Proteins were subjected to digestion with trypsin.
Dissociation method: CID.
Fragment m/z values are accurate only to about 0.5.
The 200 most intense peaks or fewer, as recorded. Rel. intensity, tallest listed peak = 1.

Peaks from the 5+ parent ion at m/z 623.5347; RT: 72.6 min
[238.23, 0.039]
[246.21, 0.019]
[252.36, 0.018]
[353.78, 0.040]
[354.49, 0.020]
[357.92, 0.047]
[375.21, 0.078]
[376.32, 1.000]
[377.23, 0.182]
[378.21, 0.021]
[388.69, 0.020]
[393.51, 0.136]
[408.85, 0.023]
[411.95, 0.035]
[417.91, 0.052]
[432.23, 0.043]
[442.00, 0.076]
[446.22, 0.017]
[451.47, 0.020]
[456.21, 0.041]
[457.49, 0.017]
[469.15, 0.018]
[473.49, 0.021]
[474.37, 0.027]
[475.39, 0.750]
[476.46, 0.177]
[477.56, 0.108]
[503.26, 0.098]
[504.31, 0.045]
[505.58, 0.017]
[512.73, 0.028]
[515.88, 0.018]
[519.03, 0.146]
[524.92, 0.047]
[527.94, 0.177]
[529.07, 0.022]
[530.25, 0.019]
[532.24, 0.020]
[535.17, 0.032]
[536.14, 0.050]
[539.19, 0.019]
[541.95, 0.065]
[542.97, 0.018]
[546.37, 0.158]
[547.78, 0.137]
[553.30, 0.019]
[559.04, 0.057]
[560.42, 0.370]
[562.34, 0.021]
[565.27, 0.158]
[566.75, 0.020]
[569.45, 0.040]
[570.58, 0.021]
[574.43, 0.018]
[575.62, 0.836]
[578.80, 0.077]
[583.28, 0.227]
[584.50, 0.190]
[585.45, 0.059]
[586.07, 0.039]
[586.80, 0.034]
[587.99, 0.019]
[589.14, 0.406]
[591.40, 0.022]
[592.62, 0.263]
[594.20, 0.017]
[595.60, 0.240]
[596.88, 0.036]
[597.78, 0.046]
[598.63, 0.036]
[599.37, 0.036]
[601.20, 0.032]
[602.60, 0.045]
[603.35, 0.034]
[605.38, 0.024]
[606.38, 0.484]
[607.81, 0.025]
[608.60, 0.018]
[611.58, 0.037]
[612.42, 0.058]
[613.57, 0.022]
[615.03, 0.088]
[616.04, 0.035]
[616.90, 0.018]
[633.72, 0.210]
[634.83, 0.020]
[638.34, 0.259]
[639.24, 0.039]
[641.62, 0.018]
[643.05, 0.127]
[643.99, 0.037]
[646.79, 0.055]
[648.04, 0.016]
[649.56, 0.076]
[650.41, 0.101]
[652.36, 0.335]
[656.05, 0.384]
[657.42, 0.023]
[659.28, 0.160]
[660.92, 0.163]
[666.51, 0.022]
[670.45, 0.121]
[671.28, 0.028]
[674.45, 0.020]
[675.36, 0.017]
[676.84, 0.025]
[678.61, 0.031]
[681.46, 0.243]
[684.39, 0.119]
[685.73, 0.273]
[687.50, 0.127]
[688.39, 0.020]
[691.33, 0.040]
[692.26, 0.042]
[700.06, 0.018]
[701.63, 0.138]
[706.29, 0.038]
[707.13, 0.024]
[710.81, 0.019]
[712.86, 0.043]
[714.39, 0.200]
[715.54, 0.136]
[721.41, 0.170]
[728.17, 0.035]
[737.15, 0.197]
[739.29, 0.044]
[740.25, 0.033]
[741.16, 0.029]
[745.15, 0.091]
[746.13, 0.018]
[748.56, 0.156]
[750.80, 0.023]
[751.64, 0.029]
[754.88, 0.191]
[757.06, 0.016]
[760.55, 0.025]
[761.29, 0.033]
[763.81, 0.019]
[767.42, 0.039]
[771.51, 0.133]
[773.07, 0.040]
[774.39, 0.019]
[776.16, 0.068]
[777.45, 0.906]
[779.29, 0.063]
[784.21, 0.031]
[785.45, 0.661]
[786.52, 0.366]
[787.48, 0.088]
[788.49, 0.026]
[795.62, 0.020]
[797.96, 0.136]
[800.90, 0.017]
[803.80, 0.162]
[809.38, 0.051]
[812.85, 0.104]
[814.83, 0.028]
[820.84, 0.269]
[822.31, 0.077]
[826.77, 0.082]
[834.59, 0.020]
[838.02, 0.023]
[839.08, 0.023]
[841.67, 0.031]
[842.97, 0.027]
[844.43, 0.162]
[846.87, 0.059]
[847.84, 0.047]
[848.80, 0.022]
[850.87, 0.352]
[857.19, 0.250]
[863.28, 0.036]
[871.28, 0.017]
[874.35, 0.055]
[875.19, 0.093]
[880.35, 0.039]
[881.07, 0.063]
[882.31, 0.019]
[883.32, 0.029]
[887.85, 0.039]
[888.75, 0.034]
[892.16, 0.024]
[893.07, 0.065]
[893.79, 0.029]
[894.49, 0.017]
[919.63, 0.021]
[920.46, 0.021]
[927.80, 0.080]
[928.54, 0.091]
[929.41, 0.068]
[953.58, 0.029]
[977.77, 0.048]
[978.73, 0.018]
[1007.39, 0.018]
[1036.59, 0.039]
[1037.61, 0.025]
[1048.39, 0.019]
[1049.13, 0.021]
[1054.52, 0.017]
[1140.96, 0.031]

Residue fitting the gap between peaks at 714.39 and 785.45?
The gap amounts to 71.06; the matching residue is alanine (A) at residue mass 71.04.

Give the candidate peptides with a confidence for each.
(tmt)-IIEEAPATIATPAVFEHMEQC(cam)AVK(tmt) (prob. 0.99)

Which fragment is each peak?
376.32  y1
377.23  y1 isotope
475.39  y2
476.46  y2 isotope
546.37  y3
547.78  y7²⁺
560.42  y12³⁺
592.62  y13³⁺
687.50  y16³⁺
714.39  b4
777.45  y19³⁺
785.45  b5
786.52  b5 isotope
953.58  b7

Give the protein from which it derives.
Acetyl-CoA carboxylase 1 (ACACA, Q13085), residues 387 to 410.

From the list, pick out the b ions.
b4, b5 and b7.

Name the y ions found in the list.
y1, y2, y3, y7, y12, y13, y16 and y19.